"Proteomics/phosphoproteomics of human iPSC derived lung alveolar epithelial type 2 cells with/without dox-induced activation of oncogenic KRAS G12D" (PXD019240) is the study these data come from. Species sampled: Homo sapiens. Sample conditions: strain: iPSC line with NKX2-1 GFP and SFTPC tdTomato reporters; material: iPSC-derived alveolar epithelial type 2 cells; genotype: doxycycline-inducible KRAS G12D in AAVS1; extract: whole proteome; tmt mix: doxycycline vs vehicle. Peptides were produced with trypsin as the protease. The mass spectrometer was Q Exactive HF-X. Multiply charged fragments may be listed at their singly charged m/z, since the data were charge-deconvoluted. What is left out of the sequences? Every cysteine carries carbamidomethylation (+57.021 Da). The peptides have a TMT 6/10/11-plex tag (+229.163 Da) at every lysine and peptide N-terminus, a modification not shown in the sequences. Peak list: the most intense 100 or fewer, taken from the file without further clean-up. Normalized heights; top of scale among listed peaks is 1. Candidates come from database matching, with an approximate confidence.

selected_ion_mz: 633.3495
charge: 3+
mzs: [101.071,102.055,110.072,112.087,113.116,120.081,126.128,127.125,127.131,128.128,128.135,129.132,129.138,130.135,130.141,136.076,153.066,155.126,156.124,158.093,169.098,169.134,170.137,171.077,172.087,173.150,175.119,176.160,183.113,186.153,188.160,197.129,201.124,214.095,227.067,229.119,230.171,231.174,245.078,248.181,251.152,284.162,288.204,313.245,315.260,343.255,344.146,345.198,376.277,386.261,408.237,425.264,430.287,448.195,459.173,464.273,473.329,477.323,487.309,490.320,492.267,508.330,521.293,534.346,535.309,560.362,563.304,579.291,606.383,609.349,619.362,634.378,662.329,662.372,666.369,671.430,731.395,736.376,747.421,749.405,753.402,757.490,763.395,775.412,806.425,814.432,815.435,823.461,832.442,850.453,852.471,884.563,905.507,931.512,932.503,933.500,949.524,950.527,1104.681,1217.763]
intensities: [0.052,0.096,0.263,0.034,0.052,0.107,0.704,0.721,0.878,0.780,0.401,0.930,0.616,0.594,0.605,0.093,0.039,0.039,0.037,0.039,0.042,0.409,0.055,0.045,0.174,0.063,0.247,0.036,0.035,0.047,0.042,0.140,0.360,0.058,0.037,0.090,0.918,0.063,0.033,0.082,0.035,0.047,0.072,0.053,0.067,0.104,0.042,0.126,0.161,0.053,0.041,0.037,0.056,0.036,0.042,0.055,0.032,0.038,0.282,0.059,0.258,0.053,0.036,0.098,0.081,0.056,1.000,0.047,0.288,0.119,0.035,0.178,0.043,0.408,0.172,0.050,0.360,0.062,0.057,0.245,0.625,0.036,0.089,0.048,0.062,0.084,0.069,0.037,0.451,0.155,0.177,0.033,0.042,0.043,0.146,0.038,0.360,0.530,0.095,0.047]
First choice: DFAVSTVPVSGPSHLR (0.99)
Modified residues: only the fixed ones
Precursor mass error: +0.3 ppm
Intensity explained: 78%
Bond coverage: 14 of 15
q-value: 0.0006
Protein's organism: Homo sapiens
Order not shown by the fragments: P12-S13
Assigned peaks: 175.119 (y1), 288.204 (y2), 425.264 (y3), 609.349 (y5), 666.369 (y6), 753.402 (y7), 852.471 (y8), 345.198 (b1), 492.267 (b2), 563.304 (b3), 662.372 (b4), 749.405 (b5), 850.453 (b6), 949.524 (b7), 158.093 (y1-NH3), 408.237 (y3-NH3), 736.376 (y7-NH3), 932.503 (y9-NH3), 731.395 (b5-H2O), 832.442 (b6-H2O), 931.512 (b7-H2O), 464.273 (a2), 535.309 (a3), 634.378 (a4), 169.134 (internal-VP-CO), 183.113 (internal-TV-H2O), 197.129 (internal-VP), 201.124 (internal-TV), 251.152 (internal-HL), 284.162 (internal-PVS), 110.072 (imm. H), 112.087 (imm. R-NH3), 120.081 (imm. F), 230.171 (cleaved tag), 126.128 (reporter), 127.125 (reporter), 127.131 (reporter), 128.128 (reporter), 128.135 (reporter), 129.132 (reporter), 129.138 (reporter), 130.135 (reporter), 130.141 (reporter), 170.137 (internal-VP-CO iso1), 231.174 (cleaved tag iso1), 933.500 (y9-NH3 iso1)